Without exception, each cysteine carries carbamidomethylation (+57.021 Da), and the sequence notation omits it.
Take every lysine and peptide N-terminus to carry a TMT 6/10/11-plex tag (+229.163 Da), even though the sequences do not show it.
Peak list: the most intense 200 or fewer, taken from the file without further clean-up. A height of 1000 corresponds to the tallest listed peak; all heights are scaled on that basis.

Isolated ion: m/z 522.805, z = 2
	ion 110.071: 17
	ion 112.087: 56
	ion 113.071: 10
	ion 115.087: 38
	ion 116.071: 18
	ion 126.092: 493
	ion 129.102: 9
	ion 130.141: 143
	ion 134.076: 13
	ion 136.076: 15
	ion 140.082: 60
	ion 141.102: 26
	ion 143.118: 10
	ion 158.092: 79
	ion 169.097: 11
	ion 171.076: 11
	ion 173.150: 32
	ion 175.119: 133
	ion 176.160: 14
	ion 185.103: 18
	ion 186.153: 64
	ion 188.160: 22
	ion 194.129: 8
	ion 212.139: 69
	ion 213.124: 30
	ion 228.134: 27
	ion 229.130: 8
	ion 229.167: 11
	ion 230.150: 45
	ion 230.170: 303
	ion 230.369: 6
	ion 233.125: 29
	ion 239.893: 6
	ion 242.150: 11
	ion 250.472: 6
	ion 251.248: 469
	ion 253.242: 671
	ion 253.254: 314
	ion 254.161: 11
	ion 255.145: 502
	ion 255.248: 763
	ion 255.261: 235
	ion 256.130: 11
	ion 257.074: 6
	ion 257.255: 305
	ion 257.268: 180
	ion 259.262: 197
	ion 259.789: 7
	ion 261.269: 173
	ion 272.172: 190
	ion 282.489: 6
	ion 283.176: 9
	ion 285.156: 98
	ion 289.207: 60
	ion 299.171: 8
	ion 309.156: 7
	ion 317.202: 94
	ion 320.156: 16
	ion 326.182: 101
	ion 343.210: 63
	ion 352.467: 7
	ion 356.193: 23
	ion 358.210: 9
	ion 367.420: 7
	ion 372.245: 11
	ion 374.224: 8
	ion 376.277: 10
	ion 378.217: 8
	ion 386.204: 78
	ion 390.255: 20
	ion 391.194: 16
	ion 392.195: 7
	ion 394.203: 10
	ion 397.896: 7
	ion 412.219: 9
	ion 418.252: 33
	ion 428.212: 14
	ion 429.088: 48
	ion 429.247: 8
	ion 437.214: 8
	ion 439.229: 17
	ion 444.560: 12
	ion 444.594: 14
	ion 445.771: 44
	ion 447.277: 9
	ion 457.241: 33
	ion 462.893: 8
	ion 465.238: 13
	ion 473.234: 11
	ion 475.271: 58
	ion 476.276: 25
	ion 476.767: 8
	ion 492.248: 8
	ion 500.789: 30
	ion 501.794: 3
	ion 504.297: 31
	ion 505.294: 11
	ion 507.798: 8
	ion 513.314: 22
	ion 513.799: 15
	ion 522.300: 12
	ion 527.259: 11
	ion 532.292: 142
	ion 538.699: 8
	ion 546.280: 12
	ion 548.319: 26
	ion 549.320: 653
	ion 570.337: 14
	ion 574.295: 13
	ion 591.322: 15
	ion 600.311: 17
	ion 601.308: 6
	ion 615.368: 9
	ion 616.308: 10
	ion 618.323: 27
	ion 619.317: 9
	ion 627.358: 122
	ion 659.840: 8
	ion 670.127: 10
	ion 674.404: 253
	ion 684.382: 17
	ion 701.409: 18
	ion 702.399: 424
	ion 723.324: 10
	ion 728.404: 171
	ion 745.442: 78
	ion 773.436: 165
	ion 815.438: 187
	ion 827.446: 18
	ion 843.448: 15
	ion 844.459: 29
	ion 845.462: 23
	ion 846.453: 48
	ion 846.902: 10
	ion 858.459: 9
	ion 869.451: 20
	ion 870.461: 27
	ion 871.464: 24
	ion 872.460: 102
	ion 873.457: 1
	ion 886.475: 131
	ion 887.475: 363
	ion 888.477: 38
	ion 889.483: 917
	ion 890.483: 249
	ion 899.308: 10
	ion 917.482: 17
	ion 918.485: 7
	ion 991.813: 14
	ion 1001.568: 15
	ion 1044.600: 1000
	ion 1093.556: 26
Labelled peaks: 175.119 is y1 +R, 272.172 is y2 +P, 570.337 is y5 +QLG, 627.358 is y6 +G, 728.404 is y7 +T, 317.202 is b1 +S, 418.252 is b2 +T, 475.271 is b3 +G, 773.436 is b6 +QLG, 158.092 is y1-NH3, 254.161 is y2-H2O, 255.145 is y2-NH3, 356.193 is y7-NH3++, 289.207 is a1, 390.255 is a2, 447.277 is a3, 745.442 is a6, 513.799 is precursor-H2O++, 1044.600 is precursor, 112.087 is Imm-R-NH3, 230.170 is tag ion, 130.141 is tag reporter, 476.276 is b3 iso1
Match: STGQLGPR - 90%
Mods: only the fixed ones
Monoisotopic mass: 1043.5926 Da
Matched intensity: 26%
Backbone bonds with an ion: 5 of 7
Protein match: Furry homolog a (Drosophila) (A0A3Q2E335)
Position in protein: 1958-1965

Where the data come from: The sample analysed here came from Cyprinodon variegatus. Sample details: run type: fraction series; material: liver; sex: male; TMT mix: 5 ethinyl estradiol 100 ng/L pools and 5 solvent control (DMSO) pools; time: 7 days exposure. Peptides were generated by digestion with trypsin. The measurements were made on LTQ Orbitrap Elite.